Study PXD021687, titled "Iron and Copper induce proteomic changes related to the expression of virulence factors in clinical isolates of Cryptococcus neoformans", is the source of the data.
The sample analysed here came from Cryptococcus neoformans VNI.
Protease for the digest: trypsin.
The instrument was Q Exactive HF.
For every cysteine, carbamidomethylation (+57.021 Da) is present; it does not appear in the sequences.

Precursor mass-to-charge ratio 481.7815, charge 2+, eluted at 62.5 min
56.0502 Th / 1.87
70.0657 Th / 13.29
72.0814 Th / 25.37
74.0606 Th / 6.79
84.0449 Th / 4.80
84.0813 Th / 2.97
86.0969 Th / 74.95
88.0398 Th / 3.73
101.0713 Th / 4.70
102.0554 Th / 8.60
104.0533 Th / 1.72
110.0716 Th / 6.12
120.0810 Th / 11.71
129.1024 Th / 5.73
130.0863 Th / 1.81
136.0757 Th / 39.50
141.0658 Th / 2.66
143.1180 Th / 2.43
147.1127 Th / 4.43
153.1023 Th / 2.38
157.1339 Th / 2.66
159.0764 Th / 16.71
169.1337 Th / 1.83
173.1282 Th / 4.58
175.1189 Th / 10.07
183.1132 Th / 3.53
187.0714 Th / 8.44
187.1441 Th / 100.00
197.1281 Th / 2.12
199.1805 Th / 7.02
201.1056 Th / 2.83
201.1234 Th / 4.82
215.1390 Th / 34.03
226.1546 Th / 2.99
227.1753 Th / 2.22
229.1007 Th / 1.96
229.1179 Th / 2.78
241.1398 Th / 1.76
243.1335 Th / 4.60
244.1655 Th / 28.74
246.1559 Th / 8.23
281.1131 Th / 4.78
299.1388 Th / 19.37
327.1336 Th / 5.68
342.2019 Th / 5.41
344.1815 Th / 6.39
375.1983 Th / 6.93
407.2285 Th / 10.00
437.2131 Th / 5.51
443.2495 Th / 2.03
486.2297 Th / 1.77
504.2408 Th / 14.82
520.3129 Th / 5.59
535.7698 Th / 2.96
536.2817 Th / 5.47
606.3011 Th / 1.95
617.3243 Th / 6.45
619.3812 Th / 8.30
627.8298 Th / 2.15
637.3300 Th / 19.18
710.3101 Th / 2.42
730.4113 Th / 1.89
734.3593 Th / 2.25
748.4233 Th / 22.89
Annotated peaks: y1 +K (147.11); y2 +P (244.17); y3 +Y (407.23); y4 +I (520.31); y5 +V (619.38); y6 +E (748.42); b2 +TL (215.14); b3 +E (344.18); b4 +V (443.25); y1-H2O (129.10); y1-NH3 (130.09); y2-H2O (226.15); y6-H2O (730.41); b2-H2O (197.13); a1 (74.06); a2 (187.14); EV-CO internal (201.12); EV internal (229.12); LE internal (243.13); LEV internal (342.20); imm P (70.07); imm V (72.08); imm E-H2O (84.04); imm K-NH3 (84.08); imm L/I (86.10); imm E (102.06); imm Y (136.08)
Peptide: TLEVIYPK (prob. 99%)
Modifications: none
Formula: C46H75N9O13
Error: +0.0 ppm
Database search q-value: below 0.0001
Protein's organism: Cryptococcus neoformans
Order not fixed by the main ion series: T1-L2
Apparently also in the isolation window: DAALHDSLLEEAR [z=3] - y1 (175.12); b2 (187.07); y2 (246.16); y3 (375.20); y4 (504.24); y5 (617.32); b7 (710.31)